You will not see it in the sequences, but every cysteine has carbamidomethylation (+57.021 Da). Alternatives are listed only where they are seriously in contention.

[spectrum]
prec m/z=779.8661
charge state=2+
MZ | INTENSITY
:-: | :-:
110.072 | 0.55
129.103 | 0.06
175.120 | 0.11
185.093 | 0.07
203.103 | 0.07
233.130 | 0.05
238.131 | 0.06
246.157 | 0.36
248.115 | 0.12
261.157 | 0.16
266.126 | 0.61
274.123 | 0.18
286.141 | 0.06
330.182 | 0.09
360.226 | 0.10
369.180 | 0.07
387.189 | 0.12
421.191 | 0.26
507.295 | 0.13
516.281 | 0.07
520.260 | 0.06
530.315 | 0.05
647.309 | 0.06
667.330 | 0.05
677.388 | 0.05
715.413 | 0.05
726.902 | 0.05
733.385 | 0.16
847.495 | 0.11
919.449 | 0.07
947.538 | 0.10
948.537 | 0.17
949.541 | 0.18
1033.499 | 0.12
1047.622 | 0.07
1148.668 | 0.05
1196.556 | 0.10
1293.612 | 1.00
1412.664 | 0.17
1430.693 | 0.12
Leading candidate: AGHPYNADALTSDAR - very strong, 99%
Formula: C65H99N21O24
Bond coverage: 7 of 14
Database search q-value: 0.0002
Source protein: CHAD domain protein (SRIMR7_16460, A0ABY3Z1B8)
Ions assigned: H immonium = 110.072, y1 = 175.120, a3 = 238.131, y2 = 246.157, b3-H2O = 248.115, b3 = 266.126, y12(2+) = 647.309, y7 = 733.385, y9 = 919.449, y10 = 1033.499, y11 = 1196.556, y12 = 1293.612, y13-H2O = 1412.664

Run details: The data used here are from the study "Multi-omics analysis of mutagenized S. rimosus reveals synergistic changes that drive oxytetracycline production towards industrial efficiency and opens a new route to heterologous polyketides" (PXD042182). Derived from Streptomyces rimosus subsp. rimosus. Conditions of this sample: material: cells. Proteolysis: trypsin. These spectra were measured on Q Exactive HF. Fragments with a clear isotope pattern were recalculated as singly charged ions.